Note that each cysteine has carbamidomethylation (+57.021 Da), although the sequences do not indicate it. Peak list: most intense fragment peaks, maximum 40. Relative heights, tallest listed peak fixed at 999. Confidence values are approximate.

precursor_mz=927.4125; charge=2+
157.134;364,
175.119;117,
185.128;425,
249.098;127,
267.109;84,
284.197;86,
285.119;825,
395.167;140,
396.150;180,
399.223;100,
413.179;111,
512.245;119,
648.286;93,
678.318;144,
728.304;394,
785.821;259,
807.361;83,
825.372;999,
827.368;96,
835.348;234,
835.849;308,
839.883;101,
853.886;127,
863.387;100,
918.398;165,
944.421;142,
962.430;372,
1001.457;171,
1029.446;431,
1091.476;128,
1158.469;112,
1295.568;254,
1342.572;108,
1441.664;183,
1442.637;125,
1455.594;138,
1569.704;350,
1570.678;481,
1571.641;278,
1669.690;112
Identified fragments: 285.119: y2 +HE, 413.179: y3 +Q, 512.245: y4 +V, 825.372: y7 +PSE, 962.430: y8 +H, 1091.476: y9 +E, 1295.568: y11 +GF, 648.286: y11++, 1455.594: y12 +C, 728.304: y12++, 785.821: y13++ +D, 1669.690: y14 +V, 835.348: y14++, 185.128: b2 +AI, 284.197: b3 +V, 399.223: b4 +D, 1029.446: b9, 1342.572: b12 +PSE, 1569.704: b14 +VQ, 853.886: b15++ +H, 267.109: y2-H2O, 395.167: y3-H2O, 396.150: y3-NH3, 807.361: y7-H2O, 944.421: y8-H2O, 157.134: a2, 1001.457: a9, 918.398: precursor-H2O++, 678.318: int. PSEVQH, 835.849: y14++ iso1
Match: AIVDCGFEHPSEVQHE (confidence 99%)
Modifications: only the fixed ones
Formula: C79H116N22O28S
Calculated mass: 1852.8050 Da
Precursor error: +2.9 ppm
Matched intensity: 81%
Cleavages seen: 11 of 15
Neutral mass: 1852.810 Da

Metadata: Organism of origin: Homo sapiens. Sample conditions: material: peripheral blood mononuclear cell nuclear extract; treatment: none (nuclear proteome); extract: nuclear extract, FASP digest; method: label-free, SAX fractionation; fraction: SAX pH 6. Which fragmentation method? HCD.